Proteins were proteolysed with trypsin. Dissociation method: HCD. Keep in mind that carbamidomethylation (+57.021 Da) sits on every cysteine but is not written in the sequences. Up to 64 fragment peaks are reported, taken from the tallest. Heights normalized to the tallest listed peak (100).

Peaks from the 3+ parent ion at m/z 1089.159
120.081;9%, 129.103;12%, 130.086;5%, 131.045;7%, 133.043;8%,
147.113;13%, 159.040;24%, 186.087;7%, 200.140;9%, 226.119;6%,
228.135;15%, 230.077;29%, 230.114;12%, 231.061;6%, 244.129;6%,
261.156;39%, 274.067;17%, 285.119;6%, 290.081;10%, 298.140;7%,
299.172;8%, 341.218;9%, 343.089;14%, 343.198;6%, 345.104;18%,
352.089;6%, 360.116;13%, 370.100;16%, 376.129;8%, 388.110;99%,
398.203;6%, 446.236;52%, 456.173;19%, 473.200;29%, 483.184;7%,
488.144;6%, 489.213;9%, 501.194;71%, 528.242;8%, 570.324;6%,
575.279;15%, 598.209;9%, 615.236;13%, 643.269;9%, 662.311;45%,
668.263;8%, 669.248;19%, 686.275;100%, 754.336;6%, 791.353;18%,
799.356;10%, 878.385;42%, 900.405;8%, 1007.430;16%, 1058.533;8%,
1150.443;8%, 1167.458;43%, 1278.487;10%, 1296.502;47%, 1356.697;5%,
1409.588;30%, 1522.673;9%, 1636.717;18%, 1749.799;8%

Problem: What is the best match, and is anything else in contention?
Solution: (carb)-DDNINALTNCITQLNLLECESESEGQNK - very strong

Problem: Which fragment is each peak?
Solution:
129.103	y1-H2O
130.086	y1-NH3
131.045	a1
133.043	immonium C(cam)
147.113	y1
159.040	b1
186.087	int(NA)
200.140	int(NI-CO)
228.135	int(NI)
230.077	int(DN)
230.114	int(TQ)
244.129	y2-NH3
261.156	y2
274.067	b2
290.081	int(EC)
299.172	int(INA)
341.218	int(LNL)
343.198	int(ITQ)
360.116	a3
370.100	b3-H2O
376.129	int(TNC)
388.110	b3
446.236	y4
473.200	a4
483.184	b4-H2O
489.213	int(LTNC)
501.194	b4
575.279	y5
598.209	b5-NH3
615.236	b5
662.311	y6
668.263	b6-H2O
669.248	b6-NH3
686.275	b6
791.353	y7
799.356	b7
878.385	y8
900.405	b8
1007.430	y9
1150.443	y10-NH3
1167.458	y10
1278.487	y11-H2O
1296.502	y11
1409.588	y12
1522.673	y13
1636.717	y14
1749.799	y15

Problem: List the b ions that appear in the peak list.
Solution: b1, b2, b3, b4, b5, b6, b7 and b8.

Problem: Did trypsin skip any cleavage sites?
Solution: No missed cleavages.

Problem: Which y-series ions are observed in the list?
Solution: y1, y2, y4, y5, y6, y7, y8, y9, y10, y11, y12, y13, y14 and y15.

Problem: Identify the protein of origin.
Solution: Transport and Golgi organization protein 1 homolog (MIA3, Q5JRA6), residues 1399 to 1426.